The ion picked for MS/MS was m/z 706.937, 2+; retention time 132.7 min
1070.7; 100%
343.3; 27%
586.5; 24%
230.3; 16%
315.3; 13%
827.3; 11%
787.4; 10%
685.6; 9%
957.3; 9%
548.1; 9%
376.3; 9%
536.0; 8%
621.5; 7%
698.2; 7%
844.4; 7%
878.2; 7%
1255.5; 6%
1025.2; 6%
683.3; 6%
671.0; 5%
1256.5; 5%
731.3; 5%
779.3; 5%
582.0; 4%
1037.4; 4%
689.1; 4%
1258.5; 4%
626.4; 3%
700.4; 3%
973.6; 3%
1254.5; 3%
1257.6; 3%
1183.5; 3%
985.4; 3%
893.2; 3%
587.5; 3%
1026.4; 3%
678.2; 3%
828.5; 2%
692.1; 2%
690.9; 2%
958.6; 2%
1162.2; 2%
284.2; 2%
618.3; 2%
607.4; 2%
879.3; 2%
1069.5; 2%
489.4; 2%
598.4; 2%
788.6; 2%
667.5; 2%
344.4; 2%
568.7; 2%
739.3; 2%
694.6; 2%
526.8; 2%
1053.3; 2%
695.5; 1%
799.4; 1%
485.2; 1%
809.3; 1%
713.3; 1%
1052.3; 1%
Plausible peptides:
1) [TMT6plex]-LPWSNPLK[TMT6plex] (prob. 99%)
Formula: C62[13C]8H111N13[15N]2O15; Source protein: tRNA (guanine(6)-N(2))-methyltransferase THUMP3 (THUMPD3, Q9BV44); Protein's organism: Homo sapiens; Order taken from the database: none
Peak identities:
1070.7; 100% = y7
343.3; 27% = b1
586.5; 24% = y3
230.3; 16% = n/a
315.3; 13% = a1
827.3; 11% = b5
787.4; 10% = y5
685.6; 9% = a4
957.3; 9% = n/a
548.1; 9% = n/a
376.3; 9% = y1
536.0; 8% = y7(2+)
621.5; 7% = n/a
698.2; 7% = p-H2O(2+)
844.4; 7% = n/a
878.2; 7% = n/a
1255.5; 6% = n/a
1025.2; 6% = n/a
683.3; 6% = n/a
671.0; 5% = n/a
1256.5; 5% = n/a
731.3; 5% = n/a
779.3; 5% = n/a
582.0; 4% = n/a
1037.4; 4% = n/a
689.1; 4% = n/a
1258.5; 4% = n/a
626.4; 3% = b3
700.4; 3% = y4
973.6; 3% = y6
1254.5; 3% = n/a
1257.6; 3% = n/a
1183.5; 3% = n/a
985.4; 3% = n/a
893.2; 3% = n/a
587.5; 3% = y3 13C
1026.4; 3% = n/a
678.2; 3% = n/a
828.5; 2% = b5 13C
692.1; 2% = n/a
690.9; 2% = n/a
958.6; 2% = n/a
1162.2; 2% = n/a
284.2; 2% = n/a
618.3; 2% = n/a
607.4; 2% = n/a
879.3; 2% = n/a
1069.5; 2% = n/a
489.4; 2% = y2
598.4; 2% = n/a
788.6; 2% = y5 13C
667.5; 2% = n/a
344.4; 2% = n/a
568.7; 2% = n/a
739.3; 2% = n/a
694.6; 2% = n/a
526.8; 2% = n/a
1053.3; 2% = n/a
695.5; 1% = n/a
799.4; 1% = n/a
485.2; 1% = n/a
809.3; 1% = n/a
713.3; 1% = n/a
1052.3; 1% = n/a

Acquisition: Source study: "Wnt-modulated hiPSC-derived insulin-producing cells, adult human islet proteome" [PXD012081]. Species: Homo sapiens. The sample: run type: fraction series; material: hiPSC-derived pancreatic endocrine cells and adult pancreatic islets (mixed in TMT pool); extract: basic pH reversed-phase peptide fraction. Proteins were cut into peptides with trypsin. Tandem mass spectra were obtained on Orbitrap Fusion by means of CID fragmentation. Fragment masses are of low resolution, good to about 0.5 m/z.